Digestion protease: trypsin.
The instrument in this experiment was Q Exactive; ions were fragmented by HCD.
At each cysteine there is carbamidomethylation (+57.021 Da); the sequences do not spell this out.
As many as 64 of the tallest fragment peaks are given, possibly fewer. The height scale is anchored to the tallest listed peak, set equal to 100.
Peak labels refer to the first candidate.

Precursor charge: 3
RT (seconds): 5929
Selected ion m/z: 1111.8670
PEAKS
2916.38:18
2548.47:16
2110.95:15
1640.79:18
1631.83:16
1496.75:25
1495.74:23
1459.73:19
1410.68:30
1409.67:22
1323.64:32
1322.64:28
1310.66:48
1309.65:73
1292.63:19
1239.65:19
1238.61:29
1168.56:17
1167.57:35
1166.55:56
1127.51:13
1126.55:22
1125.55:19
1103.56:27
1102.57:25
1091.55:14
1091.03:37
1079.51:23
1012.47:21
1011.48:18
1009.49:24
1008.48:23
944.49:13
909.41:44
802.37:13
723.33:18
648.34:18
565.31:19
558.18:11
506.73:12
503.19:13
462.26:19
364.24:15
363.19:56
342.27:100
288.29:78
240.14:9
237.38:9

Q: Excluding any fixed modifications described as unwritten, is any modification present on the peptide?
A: Yes, record oxidation on M27.

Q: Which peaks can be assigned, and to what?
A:
- 363.19: y3 +SEK
- 462.26: y4 +V
- 648.34: y5 +W
- 909.41: y7 +NM[+15.9949]
- 1008.48: y8 +V
- 1079.51: y9 +A
- 1166.55: y10 +S
- 1322.64: y12 +GV
- 1409.67: y13 +S
- 364.24: b3 +LIH
- 565.31: b6 +SGG
- 1011.48: b10
- 1125.55: b11 +N
- 1238.61: b12 +L
- 1309.65: b13 +A
- 1495.74: b14 +W
- 944.49: y8-CH4SO
- 1292.63: b13-NH3
- 1009.49: y8 isotope
- 1012.47: b10 isotope
- 1126.55: b11 isotope
- 1323.64: y12 isotope
- 1410.68: y13 isotope
- 1496.75: b14 isotope

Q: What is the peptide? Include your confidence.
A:
- LIHSGGPYGENLAWGSGDLSGVSAVNM[+15.9949]WVSEK (very high, 99%)

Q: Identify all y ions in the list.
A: y3, y4, y5, y7, y8, y9, y10, y12 and y13.

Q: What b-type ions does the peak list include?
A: b3, b6, b10, b11, b12, b13 and b14.